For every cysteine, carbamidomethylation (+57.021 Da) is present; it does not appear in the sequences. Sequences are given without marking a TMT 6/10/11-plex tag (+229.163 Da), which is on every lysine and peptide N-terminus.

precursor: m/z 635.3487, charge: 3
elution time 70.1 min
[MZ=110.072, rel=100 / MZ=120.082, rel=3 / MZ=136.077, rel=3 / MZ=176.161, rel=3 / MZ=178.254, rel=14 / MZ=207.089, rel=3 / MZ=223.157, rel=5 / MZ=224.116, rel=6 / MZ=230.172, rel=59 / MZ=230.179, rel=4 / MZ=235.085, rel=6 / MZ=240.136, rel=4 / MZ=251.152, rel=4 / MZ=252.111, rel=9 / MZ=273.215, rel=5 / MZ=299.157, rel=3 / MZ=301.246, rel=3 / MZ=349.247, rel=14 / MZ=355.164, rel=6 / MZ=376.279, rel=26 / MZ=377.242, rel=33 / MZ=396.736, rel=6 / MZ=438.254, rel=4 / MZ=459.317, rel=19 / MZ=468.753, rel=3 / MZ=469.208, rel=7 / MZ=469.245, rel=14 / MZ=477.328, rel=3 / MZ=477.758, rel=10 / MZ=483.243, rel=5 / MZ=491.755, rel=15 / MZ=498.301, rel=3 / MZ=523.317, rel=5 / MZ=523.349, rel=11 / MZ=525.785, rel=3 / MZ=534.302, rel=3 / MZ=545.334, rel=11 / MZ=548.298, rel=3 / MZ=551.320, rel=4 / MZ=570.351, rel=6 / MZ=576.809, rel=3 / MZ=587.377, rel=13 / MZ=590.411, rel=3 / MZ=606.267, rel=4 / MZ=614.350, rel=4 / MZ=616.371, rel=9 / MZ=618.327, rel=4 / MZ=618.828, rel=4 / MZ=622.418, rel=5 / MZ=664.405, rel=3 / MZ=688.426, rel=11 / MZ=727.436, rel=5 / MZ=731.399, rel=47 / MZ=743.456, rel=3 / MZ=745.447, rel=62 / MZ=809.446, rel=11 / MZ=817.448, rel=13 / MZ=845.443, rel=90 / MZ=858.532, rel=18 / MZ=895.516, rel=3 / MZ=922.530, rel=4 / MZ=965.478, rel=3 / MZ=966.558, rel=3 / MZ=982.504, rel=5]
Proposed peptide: FPAADNHLGTQM(ox)K, probability 99%
PTMs: oxidation on M12 | Molecular formula: C78[13C]8H136N20[15N]2O24S | Calculated mass: 1903.0028 Da | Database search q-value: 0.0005 | Protein: Carbamoyl phosphate synthase large chain (carB, B8G1G9) | Location: 365-377 | Precursor neutral mass: 1903.024 Da
Fragment annotation:
[MZ=110.072, rel=100, label=imm H / MZ=120.082, rel=3, label=imm F / MZ=136.077, rel=3, label=none / MZ=176.161, rel=3, label=none / MZ=178.254, rel=14, label=none / MZ=207.089, rel=3, label=none / MZ=223.157, rel=5, label=int(HL-CO) / MZ=224.116, rel=6, label=int(NH-CO) / MZ=230.172, rel=59, label=intact tag / MZ=230.179, rel=4, label=none / MZ=235.085, rel=6, label=none / MZ=240.136, rel=4, label=int(PAA) / MZ=251.152, rel=4, label=int(HL) / MZ=252.111, rel=9, label=int(NH) / MZ=273.215, rel=5, label=none / MZ=299.157, rel=3, label=none / MZ=301.246, rel=3, label=none / MZ=349.247, rel=14, label=a1 / MZ=355.164, rel=6, label=int(PAAD) / MZ=376.279, rel=26, label=y1 / MZ=377.242, rel=33, label=b1 / MZ=396.736, rel=6, label=none / MZ=438.254, rel=4, label=none / MZ=459.317, rel=19, label=y2-CH4SO / MZ=468.753, rel=3, label=none / MZ=469.208, rel=7, label=int(PAADN) / MZ=469.245, rel=14, label=none / MZ=477.328, rel=3, label=none / MZ=477.758, rel=10, label=none / MZ=483.243, rel=5, label=b7-NH3^2+ / MZ=491.755, rel=15, label=b7^2+ / MZ=498.301, rel=3, label=none / MZ=523.317, rel=5, label=y2 / MZ=523.349, rel=11, label=none / MZ=525.785, rel=3, label=none / MZ=534.302, rel=3, label=none / MZ=545.334, rel=11, label=b3 / MZ=548.298, rel=3, label=b8^2+ / MZ=551.320, rel=4, label=none / MZ=570.351, rel=6, label=none / MZ=576.809, rel=3, label=b9^2+ / MZ=587.377, rel=13, label=y3-CH4SO / MZ=590.411, rel=3, label=none / MZ=606.267, rel=4, label=int(PAADNH) / MZ=614.350, rel=4, label=none / MZ=616.371, rel=9, label=b4 / MZ=618.327, rel=4, label=b10-H2O^2+ / MZ=618.828, rel=4, label=b10-H2O^2+ 13C / MZ=622.418, rel=5, label=none / MZ=664.405, rel=3, label=none / MZ=688.426, rel=11, label=y4-CH4SO / MZ=727.436, rel=5, label=none / MZ=731.399, rel=47, label=b5 / MZ=743.456, rel=3, label=none / MZ=745.447, rel=62, label=y5-CH4SO / MZ=809.446, rel=11, label=y5 / MZ=817.448, rel=13, label=a6 / MZ=845.443, rel=90, label=b6 / MZ=858.532, rel=18, label=y6-CH4SO / MZ=895.516, rel=3, label=none / MZ=922.530, rel=4, label=y6 / MZ=965.478, rel=3, label=b7-NH3 / MZ=966.558, rel=3, label=none / MZ=982.504, rel=5, label=b7]

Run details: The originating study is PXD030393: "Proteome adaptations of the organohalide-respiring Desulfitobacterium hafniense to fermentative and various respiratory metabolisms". The sample under study is from Desulfitobacterium hafniense DCB-2. The sample: strain: DCB-2; material: cells; extract: OFF-Gel peptide fraction; fraction: 09. Digest: trypsin. MS instrument: Orbitrap Fusion Lumos | fragmentation: HCD.